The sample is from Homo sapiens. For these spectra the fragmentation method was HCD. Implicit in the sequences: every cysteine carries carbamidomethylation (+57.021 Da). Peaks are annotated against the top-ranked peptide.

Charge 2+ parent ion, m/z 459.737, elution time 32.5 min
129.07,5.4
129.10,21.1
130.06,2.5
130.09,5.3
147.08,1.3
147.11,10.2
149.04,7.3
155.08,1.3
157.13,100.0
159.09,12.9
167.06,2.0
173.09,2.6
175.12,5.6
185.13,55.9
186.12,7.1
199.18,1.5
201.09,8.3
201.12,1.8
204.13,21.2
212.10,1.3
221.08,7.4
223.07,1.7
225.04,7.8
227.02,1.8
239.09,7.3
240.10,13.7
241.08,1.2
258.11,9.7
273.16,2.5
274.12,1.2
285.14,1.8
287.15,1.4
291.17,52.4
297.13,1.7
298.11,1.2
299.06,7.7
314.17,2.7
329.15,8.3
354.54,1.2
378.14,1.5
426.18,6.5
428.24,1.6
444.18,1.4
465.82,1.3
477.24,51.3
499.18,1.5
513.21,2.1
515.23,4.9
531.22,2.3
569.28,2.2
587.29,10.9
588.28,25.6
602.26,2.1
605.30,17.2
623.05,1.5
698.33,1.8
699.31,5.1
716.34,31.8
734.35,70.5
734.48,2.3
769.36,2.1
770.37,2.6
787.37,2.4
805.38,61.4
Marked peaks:
129.10: y1-H2O
130.09: y1-NH3
147.11: y1
157.13: a2
159.09: immonium W
173.09: int(AE-CO)
185.13: b2
186.12: y2-H2O
201.09: int(AE)
204.13: y2
240.10: int(EQ-H2O)
258.11: int(EQ)
273.16: y3-H2O
274.12: int(WS)
291.17: y3
314.17: b3
329.15: int(AEQ)
477.24: y4
515.23: int(AEQW)
531.22: int(EQWS)
587.29: y5-H2O
588.28: y5-NH3
605.30: y5
716.34: y6-H2O
734.35: y6
787.37: y7-H2O
805.38: y7
Leading candidate: LAEQWSGK
Match probability: 0.99
Other contenders: nothing close
Molecular formula: C41H63N11O13 | Monoisotopic mass: 917.4607 Da | Share of listed intensity explained: 85% | Bond coverage: 7 of 7 | Protein: Protein canopy homolog 3 (CNPY3, Q9BT09) | Measured neutral mass: 917.459 Da